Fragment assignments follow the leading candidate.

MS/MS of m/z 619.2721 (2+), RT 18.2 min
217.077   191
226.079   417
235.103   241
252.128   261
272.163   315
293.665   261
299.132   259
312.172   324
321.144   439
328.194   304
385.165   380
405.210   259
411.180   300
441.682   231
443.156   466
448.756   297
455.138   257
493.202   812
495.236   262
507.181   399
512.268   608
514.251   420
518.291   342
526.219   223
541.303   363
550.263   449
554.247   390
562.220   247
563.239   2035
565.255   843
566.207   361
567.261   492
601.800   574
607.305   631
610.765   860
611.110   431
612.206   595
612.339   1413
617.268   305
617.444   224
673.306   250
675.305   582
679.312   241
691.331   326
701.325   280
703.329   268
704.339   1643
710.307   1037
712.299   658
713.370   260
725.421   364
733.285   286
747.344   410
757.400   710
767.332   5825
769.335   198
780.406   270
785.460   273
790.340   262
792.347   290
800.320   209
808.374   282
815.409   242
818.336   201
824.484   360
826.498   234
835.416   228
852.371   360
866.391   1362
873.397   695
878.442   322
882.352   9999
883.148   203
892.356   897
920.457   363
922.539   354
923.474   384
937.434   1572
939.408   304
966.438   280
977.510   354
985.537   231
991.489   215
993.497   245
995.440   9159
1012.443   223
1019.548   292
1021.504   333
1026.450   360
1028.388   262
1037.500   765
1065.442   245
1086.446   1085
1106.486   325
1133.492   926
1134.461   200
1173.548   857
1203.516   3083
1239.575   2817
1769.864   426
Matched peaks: 563.239 = y5+; 710.307 = y6+; 767.332 = y7+; 882.352 = y8+; 441.682 = y8++; 995.440 = y9+; 675.305 = b6+; 226.079 = b2-NH3+; 328.194 = a3+; 610.765 = p-NH3++
Best hit: NQLDGFASDDR
Est. probability: 99%
Chemical formula: C50H76N16O21
Calculated mass: 1236.5371 Da
Precursor mass error: -6.0 ppm
Backbone bonds with an ion: 5 of 10
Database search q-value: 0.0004
Protein's organism: Periconia digitata
Observed mass: 1236.530 Da
Order taken from the database: N1-Q2, A7-R11

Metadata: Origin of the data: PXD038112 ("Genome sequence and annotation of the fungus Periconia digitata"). Taxonomy: Periconia digitata. Experimental condition: strain: Y3 (CNCM I-4278); material: mycelium. The digestion used trypsin. Spectra were acquired on timsTOF Pro.